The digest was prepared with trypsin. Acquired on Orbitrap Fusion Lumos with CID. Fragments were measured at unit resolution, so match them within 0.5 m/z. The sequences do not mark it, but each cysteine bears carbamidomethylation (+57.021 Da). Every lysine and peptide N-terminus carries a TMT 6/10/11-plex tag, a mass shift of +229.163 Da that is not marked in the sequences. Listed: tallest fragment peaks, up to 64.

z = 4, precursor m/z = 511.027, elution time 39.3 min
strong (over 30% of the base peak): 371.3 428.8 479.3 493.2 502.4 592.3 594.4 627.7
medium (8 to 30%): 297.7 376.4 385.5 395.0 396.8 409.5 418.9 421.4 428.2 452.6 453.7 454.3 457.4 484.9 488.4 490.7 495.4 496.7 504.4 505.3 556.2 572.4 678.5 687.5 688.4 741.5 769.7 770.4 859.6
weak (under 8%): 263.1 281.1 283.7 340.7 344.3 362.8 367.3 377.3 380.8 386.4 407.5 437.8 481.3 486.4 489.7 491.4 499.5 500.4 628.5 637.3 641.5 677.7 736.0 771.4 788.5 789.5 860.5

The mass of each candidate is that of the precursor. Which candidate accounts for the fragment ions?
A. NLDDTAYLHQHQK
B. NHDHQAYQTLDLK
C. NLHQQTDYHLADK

A

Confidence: secure, 99%
Peak labels: 592.3: y7 2+ | 627.7: y8 2+ | 452.6: y9 3+ | 395.0: b5 2+ or y7 3+ | 376.4: y1 | 687.5: b4 | 418.9: y8 3+ | 385.5: y4 2+ | 421.4: b6-H2O 2+ | 572.4: b3 | 770.4: b5-H2O | 859.6: b6 | 688.4: b4 13C | 556.2: b12 3+ | 457.4: b2 | 769.7: b11 2+ or y4 | 504.4: y2 | 377.3: y1 13C | 788.5: b5 | 860.5: b6 13C | 641.5: y3 | 344.3: b1 | 789.5: b5 13C | 486.4: y2-H2O